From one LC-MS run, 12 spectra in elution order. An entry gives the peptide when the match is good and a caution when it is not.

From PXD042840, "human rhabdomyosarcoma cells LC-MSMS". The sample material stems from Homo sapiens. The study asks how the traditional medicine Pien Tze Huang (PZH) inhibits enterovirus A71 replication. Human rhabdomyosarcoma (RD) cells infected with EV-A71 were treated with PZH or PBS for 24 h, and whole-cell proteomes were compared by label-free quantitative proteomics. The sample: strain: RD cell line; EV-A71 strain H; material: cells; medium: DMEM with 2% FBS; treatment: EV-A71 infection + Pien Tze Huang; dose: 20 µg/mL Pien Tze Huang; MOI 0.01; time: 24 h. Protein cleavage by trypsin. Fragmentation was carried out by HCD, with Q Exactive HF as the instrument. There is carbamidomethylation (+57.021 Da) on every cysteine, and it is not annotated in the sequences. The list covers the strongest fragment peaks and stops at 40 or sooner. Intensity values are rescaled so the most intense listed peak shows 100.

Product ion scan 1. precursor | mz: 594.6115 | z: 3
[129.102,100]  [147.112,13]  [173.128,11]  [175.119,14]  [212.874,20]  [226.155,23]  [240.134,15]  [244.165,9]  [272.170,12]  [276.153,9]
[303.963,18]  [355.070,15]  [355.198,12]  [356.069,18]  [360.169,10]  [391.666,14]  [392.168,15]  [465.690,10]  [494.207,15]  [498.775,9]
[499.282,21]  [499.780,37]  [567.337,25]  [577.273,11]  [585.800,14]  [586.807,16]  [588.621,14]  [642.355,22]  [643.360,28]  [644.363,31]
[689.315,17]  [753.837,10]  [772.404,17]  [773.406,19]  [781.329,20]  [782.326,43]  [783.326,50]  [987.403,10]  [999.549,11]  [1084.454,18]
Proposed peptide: KACPLQPDHTNDEKE
How sure: 0.90
Chemical formula: C73H116N22O28S
Calculated mass: 1780.8050 Da
Fragment ions:
m/z 276.153: y2
m/z 360.169: b3
m/z 494.207: y8^2+
m/z 689.315: b12^2+
m/z 753.837: b13^2+
m/z 783.326: y13-17^2+
m/z 987.403: y8
m/z 1084.454: y9

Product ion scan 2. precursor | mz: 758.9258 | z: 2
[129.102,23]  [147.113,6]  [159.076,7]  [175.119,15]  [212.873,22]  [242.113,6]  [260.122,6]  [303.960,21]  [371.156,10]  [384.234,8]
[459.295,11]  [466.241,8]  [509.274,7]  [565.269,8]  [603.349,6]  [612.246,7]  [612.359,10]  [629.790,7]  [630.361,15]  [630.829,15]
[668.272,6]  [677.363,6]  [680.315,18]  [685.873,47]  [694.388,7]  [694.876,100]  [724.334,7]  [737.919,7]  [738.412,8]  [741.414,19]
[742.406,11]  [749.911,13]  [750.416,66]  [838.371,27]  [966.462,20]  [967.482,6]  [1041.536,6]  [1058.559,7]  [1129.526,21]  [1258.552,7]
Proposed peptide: RRPQPYPYPSKK
How sure: 0.60
Fragment ions:
m/z 129.102: y1-18
m/z 147.113: y1
m/z 459.295: y4
m/z 677.363: b11-17^2+
m/z 685.873: b11^2+
m/z 749.911: p-18^2+
m/z 750.416: p-17^2+
m/z 1041.536: b8-17
m/z 1058.559: b8
Probably mixed in: SATEYKNEEYQR (2+), giving b2 159.076, y1 175.119, b3 260.122, y3 466.241, y6 838.371, y7 966.462, y8 1129.526

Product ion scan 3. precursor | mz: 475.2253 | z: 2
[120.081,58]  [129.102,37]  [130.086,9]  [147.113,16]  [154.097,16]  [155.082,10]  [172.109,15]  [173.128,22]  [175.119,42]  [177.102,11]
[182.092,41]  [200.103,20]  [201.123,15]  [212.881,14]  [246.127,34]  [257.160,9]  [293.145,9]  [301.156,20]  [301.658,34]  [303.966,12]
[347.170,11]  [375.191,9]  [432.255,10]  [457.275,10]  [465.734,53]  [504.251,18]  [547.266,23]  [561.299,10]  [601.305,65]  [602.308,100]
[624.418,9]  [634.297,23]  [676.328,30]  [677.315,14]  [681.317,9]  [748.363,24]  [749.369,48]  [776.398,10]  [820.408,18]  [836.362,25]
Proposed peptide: LSDSPSMGR
How sure: 0.99
Chemical formula: C37H64N12O15S
Calculated mass: 948.4335 Da
Fragment ions:
m/z 173.128: a2
m/z 175.119: y1
m/z 201.123: b2
m/z 547.266: y5
m/z 634.297: y6
m/z 836.362: y8

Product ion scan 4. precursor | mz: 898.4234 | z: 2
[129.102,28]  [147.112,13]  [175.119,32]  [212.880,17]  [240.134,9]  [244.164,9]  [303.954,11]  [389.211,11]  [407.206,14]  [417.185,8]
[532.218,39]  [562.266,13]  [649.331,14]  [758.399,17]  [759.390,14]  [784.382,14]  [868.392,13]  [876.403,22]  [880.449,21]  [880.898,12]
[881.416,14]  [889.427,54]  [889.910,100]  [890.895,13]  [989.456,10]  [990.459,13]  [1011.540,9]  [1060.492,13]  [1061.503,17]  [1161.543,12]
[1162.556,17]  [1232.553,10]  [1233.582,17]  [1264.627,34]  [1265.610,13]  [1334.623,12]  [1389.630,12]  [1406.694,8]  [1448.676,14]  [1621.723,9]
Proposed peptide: RMEDETQKELETMR
How sure: 0.90
Chemical formula: C71H122N22O28S2
Calculated mass: 1794.8240 Da
Fragment ions:
m/z 175.119: y1
m/z 407.206: y3
m/z 417.185: b3
m/z 532.218: b4
m/z 649.331: y5
m/z 889.427: p-18^2+
m/z 889.910: p-17^2+
m/z 1264.627: y10
m/z 1389.630: b11
m/z 1621.723: b13

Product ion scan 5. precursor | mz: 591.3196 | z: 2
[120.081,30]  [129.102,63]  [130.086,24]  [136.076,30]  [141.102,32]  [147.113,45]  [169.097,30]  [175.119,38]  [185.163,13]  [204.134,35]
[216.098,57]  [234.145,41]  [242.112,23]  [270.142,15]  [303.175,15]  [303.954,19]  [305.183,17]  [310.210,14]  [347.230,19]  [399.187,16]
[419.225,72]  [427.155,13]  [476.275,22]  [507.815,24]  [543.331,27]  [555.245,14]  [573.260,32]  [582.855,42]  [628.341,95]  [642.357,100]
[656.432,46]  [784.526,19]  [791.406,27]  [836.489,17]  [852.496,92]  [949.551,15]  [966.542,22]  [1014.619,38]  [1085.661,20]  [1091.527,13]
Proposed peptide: TNNPLPLEQR
How sure: 0.85
Chemical formula: C50H84N16O17
Calculated mass: 1180.6200 Da
Fragment ions:
m/z 175.119: y1
m/z 216.098: b2
m/z 303.175: y2
m/z 642.357: y5
m/z 852.496: y7
m/z 966.542: y8

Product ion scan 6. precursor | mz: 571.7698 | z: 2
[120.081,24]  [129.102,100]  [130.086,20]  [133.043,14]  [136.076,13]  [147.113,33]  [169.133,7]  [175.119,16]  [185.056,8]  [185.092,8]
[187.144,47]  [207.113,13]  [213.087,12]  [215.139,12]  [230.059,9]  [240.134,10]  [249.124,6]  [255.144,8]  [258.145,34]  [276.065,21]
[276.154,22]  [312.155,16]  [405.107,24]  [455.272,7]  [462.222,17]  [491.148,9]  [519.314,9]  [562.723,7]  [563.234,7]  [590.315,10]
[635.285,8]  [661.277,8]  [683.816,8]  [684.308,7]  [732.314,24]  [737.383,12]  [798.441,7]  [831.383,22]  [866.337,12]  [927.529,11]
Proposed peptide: DPVVAYYCR
How sure: 0.99
Chemical formula: C51H75N13O15S
Calculated mass: 1141.5226 Da
Fragment ions:
m/z 133.043: imm. C(cam)
m/z 136.076: imm. Y
m/z 175.119: y1
m/z 185.092: a2
m/z 213.087: b2
m/z 312.155: b3
m/z 661.277: y4
m/z 732.314: y5
m/z 831.383: y6

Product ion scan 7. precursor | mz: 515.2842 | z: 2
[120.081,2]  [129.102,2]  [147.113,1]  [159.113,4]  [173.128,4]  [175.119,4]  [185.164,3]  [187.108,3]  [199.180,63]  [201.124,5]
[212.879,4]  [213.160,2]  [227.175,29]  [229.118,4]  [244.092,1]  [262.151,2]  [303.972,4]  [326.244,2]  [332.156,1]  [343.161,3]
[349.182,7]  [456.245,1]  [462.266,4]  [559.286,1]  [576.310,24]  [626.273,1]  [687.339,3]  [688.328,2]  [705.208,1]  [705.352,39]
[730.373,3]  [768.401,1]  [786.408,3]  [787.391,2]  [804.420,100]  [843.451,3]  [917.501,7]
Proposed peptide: none found
Seems to contain ions of: LIVENLSSR (2+), giving y1 175.119, b2 227.175, y2 262.151, b3 326.244, y3 349.182, y4 462.266, y5 576.310, y6 705.352, y7 804.420, y8 917.501

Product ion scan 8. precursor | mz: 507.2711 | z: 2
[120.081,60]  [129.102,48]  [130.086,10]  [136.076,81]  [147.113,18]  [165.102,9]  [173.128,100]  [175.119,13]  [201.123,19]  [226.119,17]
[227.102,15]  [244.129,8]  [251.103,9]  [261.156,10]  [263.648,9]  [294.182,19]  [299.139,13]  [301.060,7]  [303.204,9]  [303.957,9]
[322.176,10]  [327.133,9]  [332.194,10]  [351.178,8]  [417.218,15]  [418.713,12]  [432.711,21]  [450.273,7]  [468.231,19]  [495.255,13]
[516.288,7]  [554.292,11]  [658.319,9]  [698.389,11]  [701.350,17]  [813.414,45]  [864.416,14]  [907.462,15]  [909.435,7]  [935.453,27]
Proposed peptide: SIDTFFGVK
How sure: 0.85
Chemical formula: C48H72N10O14
Calculated mass: 1012.5229 Da
Fragment ions:
m/z 120.081: imm. F
m/z 129.102: y1-18
m/z 130.086: y1-17
m/z 147.113: y1
m/z 173.128: a2
m/z 201.123: b2
m/z 303.204: y3
m/z 450.273: y4
m/z 698.389: y6
m/z 813.414: y7

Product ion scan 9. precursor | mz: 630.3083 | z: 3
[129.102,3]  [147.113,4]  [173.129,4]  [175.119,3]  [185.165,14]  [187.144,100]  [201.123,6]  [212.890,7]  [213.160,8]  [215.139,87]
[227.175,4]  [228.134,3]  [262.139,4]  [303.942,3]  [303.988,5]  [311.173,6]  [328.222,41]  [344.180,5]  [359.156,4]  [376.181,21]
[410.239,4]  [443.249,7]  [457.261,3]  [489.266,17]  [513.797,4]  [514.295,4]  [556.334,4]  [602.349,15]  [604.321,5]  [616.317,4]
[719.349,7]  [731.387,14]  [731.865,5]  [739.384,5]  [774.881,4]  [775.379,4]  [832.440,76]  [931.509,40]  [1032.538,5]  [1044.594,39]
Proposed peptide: NPESPFMFSLHLNEAR
How sure: 0.60
Fragment ions:
m/z 175.119: y1
m/z 739.384: y6
m/z 774.881: y13^2+
m/z 775.379: y13^2+ iso1

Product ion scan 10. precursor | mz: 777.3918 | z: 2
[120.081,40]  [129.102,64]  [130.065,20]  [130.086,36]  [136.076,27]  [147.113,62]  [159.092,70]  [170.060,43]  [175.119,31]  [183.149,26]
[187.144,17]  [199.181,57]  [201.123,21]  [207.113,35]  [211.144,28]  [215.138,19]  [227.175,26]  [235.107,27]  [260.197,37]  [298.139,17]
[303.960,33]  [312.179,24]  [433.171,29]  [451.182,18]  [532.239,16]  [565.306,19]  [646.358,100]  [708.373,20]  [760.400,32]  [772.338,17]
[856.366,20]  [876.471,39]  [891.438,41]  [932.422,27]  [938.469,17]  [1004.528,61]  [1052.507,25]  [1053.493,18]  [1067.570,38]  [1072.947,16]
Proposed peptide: SFDTVIMNPPFGTK
How sure: 0.99
Chemical formula: C71H108N16O21S
Calculated mass: 1552.7596 Da
Fragment ions:
m/z 120.081: imm. F
m/z 129.102: y1-18
m/z 130.086: y1-17
m/z 147.113: y1
m/z 207.113: a2
m/z 235.107: b2
m/z 433.171: b4-18
m/z 451.182: b4
m/z 532.239: b5-18
m/z 646.358: y6
m/z 760.400: y7
m/z 891.438: y8
m/z 1004.528: y9

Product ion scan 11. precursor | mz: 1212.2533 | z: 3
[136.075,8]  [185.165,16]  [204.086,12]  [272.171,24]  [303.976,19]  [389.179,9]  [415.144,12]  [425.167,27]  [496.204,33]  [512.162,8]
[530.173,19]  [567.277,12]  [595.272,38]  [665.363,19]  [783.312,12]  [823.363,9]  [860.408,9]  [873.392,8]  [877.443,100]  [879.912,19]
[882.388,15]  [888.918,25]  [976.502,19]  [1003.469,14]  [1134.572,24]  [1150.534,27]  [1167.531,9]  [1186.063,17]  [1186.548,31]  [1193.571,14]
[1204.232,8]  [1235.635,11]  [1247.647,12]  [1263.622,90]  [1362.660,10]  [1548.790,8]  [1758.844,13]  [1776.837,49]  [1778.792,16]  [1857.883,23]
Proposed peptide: no reliable match

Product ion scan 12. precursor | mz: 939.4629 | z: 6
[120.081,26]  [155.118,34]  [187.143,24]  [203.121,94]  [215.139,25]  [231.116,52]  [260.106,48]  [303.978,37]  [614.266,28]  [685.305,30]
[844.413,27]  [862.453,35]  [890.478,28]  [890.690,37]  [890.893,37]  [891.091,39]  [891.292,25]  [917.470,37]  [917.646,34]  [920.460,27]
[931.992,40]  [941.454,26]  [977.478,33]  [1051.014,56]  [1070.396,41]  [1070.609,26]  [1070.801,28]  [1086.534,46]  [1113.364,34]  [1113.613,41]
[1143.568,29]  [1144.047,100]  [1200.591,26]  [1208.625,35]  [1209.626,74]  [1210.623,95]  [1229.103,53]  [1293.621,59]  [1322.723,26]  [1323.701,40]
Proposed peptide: unassigned